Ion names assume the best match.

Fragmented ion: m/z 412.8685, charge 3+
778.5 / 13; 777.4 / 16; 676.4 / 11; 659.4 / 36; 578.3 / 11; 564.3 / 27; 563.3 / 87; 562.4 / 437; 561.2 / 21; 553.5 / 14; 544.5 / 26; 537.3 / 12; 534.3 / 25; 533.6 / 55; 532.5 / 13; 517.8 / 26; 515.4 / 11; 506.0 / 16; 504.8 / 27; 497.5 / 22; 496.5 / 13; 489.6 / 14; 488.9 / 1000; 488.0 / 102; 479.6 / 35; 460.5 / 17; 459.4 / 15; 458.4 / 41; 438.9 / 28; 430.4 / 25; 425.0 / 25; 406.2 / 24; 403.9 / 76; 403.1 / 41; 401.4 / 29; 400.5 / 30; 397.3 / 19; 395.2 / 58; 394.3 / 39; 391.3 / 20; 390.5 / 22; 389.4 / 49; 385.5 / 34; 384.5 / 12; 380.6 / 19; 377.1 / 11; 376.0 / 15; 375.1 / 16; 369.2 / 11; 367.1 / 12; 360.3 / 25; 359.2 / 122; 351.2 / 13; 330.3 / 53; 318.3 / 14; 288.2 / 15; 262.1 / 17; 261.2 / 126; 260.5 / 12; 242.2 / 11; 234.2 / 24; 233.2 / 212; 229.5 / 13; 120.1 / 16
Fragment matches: 233.2 -> a2, 261.2 -> b2, 330.3 -> y6^2, 488.9 -> y9^2, 562.4 -> y5 or y10^2, 659.4 -> y6
Top hit: IFGMEPDDKGK
Assignment confidence: 95%
Modifications: none | Elemental formula: C54H85N13O18S | Precursor error: -1.6 ppm | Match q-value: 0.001

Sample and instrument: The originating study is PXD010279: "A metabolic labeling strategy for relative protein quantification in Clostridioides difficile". Sampled organism(s): Clostridioides difficile 630. The sample: strain: 630Δerm; material: cells; extract: cytosolic protein fraction; medium: brain heart infusion (BHI) complex medium; time: late exponential phase; internal standard: 15N-labelled cells grown on 15N-CDCM. For digestion, trypsin was used. The measurements used LTQ Orbitrap Velos as the mass spectrometer and CID for fragmentation. MS2 resolution: low (0.5 m/z tolerance).